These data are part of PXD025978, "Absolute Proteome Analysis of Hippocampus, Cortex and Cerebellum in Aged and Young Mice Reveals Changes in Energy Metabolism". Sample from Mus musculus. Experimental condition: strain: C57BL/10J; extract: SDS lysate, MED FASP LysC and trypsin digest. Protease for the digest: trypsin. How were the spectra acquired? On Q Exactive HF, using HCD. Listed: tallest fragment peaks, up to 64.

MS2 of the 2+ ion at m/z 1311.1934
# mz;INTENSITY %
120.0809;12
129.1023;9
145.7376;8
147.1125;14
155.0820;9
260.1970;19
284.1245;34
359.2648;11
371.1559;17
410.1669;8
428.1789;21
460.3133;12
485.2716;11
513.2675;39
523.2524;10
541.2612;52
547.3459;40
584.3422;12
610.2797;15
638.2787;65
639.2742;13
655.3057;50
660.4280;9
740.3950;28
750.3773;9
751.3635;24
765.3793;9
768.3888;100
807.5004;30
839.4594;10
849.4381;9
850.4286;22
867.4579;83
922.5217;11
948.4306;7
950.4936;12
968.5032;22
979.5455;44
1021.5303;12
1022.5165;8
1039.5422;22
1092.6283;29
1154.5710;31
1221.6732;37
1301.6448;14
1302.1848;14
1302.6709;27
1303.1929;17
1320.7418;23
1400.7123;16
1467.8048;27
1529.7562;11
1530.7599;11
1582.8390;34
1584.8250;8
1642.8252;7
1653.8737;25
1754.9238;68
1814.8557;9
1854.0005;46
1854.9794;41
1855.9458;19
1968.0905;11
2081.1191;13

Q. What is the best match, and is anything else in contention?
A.
1. PGESGINIVTADFVELGDFISTVIK - high, 99%

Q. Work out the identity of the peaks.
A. 147.1125: y_1 | 260.1970: y_2 | 359.2648: y_3 | 460.3133: y_4 | 547.3459: y_5 | 660.4280: y_6 | 807.5004: y_7 | 922.5217: y_8 | 979.5455: y_9 | 1092.6283: y_10 | 1221.6732: y_11 | 1320.7418: y_12 | 1467.8048: y_13 | 1582.8390: y_14 | 1653.8737: y_15 | 1754.9238: y_16 | 1854.0005: y_17 | 2081.1191: y_19 | 155.0820: b_2 | 284.1245: b_3 | 371.1559: b_4 | 428.1789: b_5 | 541.2612: b_6 | 655.3057: b_7 | 768.3888: b_8 | 867.4579: b_9 | 968.5032: b_10 | 1039.5422: b_11 | 1154.5710: b_12 | 1301.6448: b_13 | 1400.7123: b_14 | 1529.7562: b_15 | 1642.8252: b_16 | 129.1023: y_1-H2O | 410.1669: b_5-H2O | 523.2524: b_6-H2O | 638.2787: b_7-NH3 | 750.3773: b_8-H2O | 751.3635: b_8-NH3 | 850.4286: b_9-NH3 | 950.4936: b_10-H2O | 1021.5303: b_11-H2O | 1022.5165: b_11-NH3 | 513.2675: a_6 | 740.3950: a_8 | 839.4594: a_9 | 1302.1848: precursor-H2O++ | 1302.6709: precursor-NH3++ | 120.0809: imm. F | 1530.7599: b_15 isotope

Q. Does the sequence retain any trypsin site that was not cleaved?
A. No.

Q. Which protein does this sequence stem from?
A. PI-PLC X domain-containing protein 3 (Plcxd3, Q8BLJ3), residues 285 to 309.